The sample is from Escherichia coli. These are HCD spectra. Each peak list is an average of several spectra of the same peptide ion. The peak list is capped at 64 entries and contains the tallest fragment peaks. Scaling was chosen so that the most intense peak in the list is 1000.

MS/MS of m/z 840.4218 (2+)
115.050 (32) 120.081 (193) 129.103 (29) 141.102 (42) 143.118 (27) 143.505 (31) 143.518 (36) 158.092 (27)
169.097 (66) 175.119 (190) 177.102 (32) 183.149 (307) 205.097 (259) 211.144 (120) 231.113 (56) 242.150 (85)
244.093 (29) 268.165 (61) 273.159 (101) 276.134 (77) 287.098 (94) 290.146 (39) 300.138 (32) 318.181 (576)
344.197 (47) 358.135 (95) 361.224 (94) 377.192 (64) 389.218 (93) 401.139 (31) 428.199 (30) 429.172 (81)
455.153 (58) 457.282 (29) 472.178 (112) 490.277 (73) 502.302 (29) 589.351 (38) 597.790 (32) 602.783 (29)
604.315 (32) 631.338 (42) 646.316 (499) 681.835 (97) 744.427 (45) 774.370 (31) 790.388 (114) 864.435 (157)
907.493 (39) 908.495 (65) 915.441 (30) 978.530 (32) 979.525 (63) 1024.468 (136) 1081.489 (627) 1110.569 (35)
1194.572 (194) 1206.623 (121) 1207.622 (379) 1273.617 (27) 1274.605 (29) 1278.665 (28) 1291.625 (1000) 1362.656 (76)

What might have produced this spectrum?
FGLAPLGC(+57.02)GWVIW(+47.98)R
Chance of being right: 0.99

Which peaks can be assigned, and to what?
120.08 (imm. F) | 141.10 (internal-AP-CO) | 158.09 (y1-NH3) | 169.10 (internal-AP) | 175.12 (y1) | 177.10 (a2) | 183.15 (internal-PL-CO) | 205.10 (b2) | 211.14 (internal-PL) | 242.15 (internal-GLA) | 268.17 (internal-PLG) | 318.18 (b3) | 361.22 (a4) | 389.22 (b4) | 428.20 (internal-PLGC(+57.02)) | 597.79 (y9++) | 604.32 (y4-NH3) | 646.32 (y10++) | 681.84 (y11++) | 790.39 (y5-NH3) | 864.44 (y6) | 1024.47 (y7) | 1081.49 (y8) | 1194.57 (y9) | 1274.61 (y10-NH3) | 1291.63 (y10) | 1362.66 (y11)